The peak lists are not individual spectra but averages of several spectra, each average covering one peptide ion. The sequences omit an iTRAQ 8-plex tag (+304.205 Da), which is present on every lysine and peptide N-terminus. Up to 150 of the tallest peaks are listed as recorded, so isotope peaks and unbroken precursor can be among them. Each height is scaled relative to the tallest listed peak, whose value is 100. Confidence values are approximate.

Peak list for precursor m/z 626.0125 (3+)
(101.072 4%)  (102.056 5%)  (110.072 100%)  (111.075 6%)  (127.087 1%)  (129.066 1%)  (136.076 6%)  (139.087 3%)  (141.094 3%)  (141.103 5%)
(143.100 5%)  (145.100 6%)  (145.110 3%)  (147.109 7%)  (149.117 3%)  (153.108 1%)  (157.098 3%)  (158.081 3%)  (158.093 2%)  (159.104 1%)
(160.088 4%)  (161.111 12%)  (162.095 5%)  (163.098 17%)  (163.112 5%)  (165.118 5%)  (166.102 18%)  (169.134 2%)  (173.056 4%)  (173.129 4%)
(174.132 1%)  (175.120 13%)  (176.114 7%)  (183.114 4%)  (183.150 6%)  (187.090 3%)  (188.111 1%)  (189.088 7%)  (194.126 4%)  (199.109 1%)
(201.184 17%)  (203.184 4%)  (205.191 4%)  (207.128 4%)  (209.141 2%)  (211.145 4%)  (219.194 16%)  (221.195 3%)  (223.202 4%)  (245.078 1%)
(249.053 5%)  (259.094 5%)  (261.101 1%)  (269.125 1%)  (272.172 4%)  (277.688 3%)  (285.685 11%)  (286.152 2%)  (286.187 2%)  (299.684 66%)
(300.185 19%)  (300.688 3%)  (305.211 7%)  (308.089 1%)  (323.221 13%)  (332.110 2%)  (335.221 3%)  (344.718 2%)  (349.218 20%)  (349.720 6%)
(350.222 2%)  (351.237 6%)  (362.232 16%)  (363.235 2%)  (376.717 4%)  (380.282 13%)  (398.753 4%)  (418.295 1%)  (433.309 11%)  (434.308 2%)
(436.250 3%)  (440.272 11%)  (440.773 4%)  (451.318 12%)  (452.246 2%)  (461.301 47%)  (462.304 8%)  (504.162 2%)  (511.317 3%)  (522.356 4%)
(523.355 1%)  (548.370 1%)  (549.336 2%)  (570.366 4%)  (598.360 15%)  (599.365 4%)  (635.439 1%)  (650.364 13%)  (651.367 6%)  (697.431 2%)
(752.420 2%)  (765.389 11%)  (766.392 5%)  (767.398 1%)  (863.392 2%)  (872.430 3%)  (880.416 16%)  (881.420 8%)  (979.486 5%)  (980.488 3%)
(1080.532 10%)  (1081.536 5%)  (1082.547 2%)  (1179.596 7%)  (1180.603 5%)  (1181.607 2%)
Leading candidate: GVHVVTVN(deam)DYLAQR
How sure: very high
Alternatives: none
Calculated monoisotopic mass: 1875.0157 Da
Species: Escherichia coli
Annotation: 110.07: immonium H | 299.68: b3(2+) | 461.30: b2 | 349.22: b4(2+) | 300.19: b3(2+) isotope | 362.23: b1 | 880.42: y7 | 598.36: b3 | 650.36: y5 | 175.12: y1 | 765.39: y6 | 440.27: b6-H2O(2+) | 433.31: a2 | 1080.53: y9 | 462.30: b2 isotope | 881.42: y7 isotope | 305.21: tag ion | 1179.60: y10 | 349.72: b4(2+) isotope | 111.08: immonium H isotope | 136.08: immonium Y | 651.37: y5 isotope | 979.49: y8 | 766.39: y6 isotope | 1081.54: y9 isotope | 1180.60: y10 isotope | 570.37: a3 | 440.77: b6-H2O(2+) isotope | 101.07: immonium Q | 599.37: b3 isotope | 398.75: b5(2+) | 980.49: y8 isotope | 300.69: b3(2+) 2nd isotope | 1181.61: y10 2nd isotope | 286.15: y2-NH3 | 363.24: b1 isotope | 434.31: a2 isotope | 158.09: y1-NH3 | 863.39: y7-NH3 | 1082.55: y9 2nd isotope | 350.22: b4(2+) 2nd isotope | 697.43: b4 | 767.40: y6 2nd isotope

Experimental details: The sample material stems from Escherichia coli. MS2 fragmentation method: HCD.